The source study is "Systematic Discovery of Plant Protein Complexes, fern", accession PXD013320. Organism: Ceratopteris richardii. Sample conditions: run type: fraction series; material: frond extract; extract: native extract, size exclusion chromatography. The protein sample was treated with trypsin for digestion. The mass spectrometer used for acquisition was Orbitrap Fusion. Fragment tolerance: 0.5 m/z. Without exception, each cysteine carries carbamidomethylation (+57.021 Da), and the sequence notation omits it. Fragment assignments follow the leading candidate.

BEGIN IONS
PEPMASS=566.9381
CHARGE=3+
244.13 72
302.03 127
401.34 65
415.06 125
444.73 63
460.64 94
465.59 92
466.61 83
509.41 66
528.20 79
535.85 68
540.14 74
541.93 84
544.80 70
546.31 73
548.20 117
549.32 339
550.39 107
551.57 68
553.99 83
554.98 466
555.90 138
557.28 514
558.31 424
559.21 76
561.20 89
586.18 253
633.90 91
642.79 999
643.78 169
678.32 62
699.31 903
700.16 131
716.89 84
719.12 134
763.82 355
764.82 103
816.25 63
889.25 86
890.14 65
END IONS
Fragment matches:
244.13  y2
302.03  b3
415.06  b4
528.20  b5
561.20  p-18^3+
586.18  y10^2+
633.90  y11-18^2+
642.79  y11^2+
699.31  y12^2+
763.82  y13^2+
816.25  y7
Candidate sequences:
* DGEIIHAM(ox)DTQEVPK, high
Mods: oxidation on M8; Error: -0.3 ppm; Cleavages seen: 6 of 14; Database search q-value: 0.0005; Protein match: Uncharacterized protein (KP509_34G007800, A0A8T2QIT8); Residues: 71-85; Measured neutral mass: 1697.792 Da